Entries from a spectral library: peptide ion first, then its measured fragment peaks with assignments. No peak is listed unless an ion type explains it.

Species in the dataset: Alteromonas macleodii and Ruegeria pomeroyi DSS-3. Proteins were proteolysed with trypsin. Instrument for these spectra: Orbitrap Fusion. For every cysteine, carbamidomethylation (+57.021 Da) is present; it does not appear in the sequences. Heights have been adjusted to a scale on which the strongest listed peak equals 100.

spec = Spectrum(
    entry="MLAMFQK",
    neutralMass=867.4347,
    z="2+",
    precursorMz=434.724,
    ions={157.133: (3, "LA-CO internal"), 175.090: (6, "AM-CO internal"), 185.128: (4, "LA internal"), 203.085: (12, "AM internal"), 217.137: (100, "a2"), 245.131: (15, "b2"), 248.140: (1, "FQ-CO internal"), 251.121: (4, "MF-CO internal"), 257.160: (13, "y2-H2O"), 258.144: (22, "y2-NH3"), 275.171: (16, "y2"), 276.134: (22, "FQ internal"), 279.116: (3, "MF internal"), 316.168: (11, "b3"), 350.153: (8, "AMF internal"), 405.213: (2, "y3-NH3"), 407.175: (4, "MFQ internal"), 422.239: (27, "y3"), 463.237: (2, "LAMF internal"), 478.210: (2, "AMFQ internal"), 536.251: (2, "y4-NH3"), 553.280: (14, "y4"), 607.291: (3, "y5-NH3"), 624.316: (44, "y5"), 720.377: (1, "y6-NH3"), 737.400: (17, "y6")}
)
Est. probability: 0.99

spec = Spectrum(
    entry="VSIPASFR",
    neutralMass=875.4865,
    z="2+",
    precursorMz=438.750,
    ions={158.092: (4, "y1-NH3"), 159.112: (7, "a2"), 169.097: (9, "b2-H2O"), 173.128: (3, "SI-CO internal"), 175.119: (10, "y1"), 187.107: (11, "b2"), 201.122: (1, "SI internal"), 207.112: (2, "SF-CO internal"), 235.107: (2, "SF internal"), 238.118: (1, "PAS-H2O internal"), 256.129: (4, "PAS internal"), 282.181: (6, "b3-H2O"), 289.158: (29, "y5^2"), 305.160: (2, "y2-NH3"), 322.187: (2, "y2"), 392.193: (3, "y3-NH3"), 403.196: (1, "PASF internal"), 409.219: (9, "y3"), 463.229: (1, "y4-NH3"), 480.256: (15, "y4"), 559.297: (2, "y5-H2O"), 560.282: (8, "y5-NH3"), 577.308: (100, "y5"), 690.389: (10, "y6"), 777.424: (12, "y7")}
)
Est. probability: 0.99

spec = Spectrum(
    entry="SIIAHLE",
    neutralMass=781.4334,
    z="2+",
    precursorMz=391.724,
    ions={173.128: (100, "a2"), 181.108: (2, "AH-CO internal"), 199.180: (6, "II-CO internal"), 201.123: (13, "b2"), 209.103: (17, "AH internal"), 223.155: (7, "HL-CO internal"), 227.175: (1, "II internal"), 251.150: (15, "HL internal"), 261.146: (3, "y2"), 322.187: (56, "IAH internal"), 380.190: (1, "y3-H2O"), 398.203: (23, "y3"), 435.271: (9, "IIAH internal"), 469.240: (11, "y4"), 564.314: (1, "y5-H2O"), 582.323: (16, "y5")}
)
Est. probability: 0.99